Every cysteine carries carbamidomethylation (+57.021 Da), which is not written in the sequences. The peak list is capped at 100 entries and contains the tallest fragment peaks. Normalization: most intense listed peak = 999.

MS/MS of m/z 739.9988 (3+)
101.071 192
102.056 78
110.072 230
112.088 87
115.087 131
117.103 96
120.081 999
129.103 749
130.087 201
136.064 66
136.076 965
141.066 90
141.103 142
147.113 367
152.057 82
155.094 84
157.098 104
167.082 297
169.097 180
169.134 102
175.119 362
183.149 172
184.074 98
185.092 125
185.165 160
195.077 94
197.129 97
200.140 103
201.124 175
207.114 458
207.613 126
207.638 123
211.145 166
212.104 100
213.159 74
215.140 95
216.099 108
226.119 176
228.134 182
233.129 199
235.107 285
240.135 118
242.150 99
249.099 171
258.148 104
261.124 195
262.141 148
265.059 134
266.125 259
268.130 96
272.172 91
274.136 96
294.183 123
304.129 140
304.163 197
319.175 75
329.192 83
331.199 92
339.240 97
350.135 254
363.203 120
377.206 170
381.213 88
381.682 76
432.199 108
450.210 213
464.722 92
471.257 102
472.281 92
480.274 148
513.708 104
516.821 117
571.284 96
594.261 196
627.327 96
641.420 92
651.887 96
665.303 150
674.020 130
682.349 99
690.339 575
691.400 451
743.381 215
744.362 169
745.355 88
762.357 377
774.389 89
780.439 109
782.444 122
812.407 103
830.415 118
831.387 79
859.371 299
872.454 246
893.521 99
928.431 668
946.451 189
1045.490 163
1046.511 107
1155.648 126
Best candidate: HQPSPPVSFSQPS[+79.9663]PAGSMGSR (75%); or HQPSPPVSFS[+79.9663]QPSPAGSMGSR (15%)
Positional isomers that this scan does not fully resolve.
Labelled peaks, taking the likeliest candidate: 101.071 imm(Q); 110.072 imm(H); 112.088 imm(R-17); 120.081 imm(F); 175.119 y1; 216.099 int(AGS); 226.119 int(PAG); 249.099 b2-17; 266.125 b2; 274.136 b5^2+; 294.183 int(PPV); 319.175 y3; 381.213 int(SPPV); 381.682 y8^2+; 432.199 b4-18; 450.210 b4; 464.722 y10-98^2+; 513.708 y10^2+; 594.261 y6; 665.303 y7; 743.381 b7; 762.357 y8; 812.407 b8-18; 830.415 b8; 831.387 y9-98; 1046.511 b10-18

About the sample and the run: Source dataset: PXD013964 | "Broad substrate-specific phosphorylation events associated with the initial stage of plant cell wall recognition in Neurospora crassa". The sample was sourced from Neurospora crassa. Sample conditions: strain: FGSC 2489; genotype: wild type; medium: Vogel's salts, pre-grown on 2% sucrose; treatment: no carbon; time: 1 hour; extract: IMAC phosphopeptide enrichment. Instrument for these spectra: Q Exactive.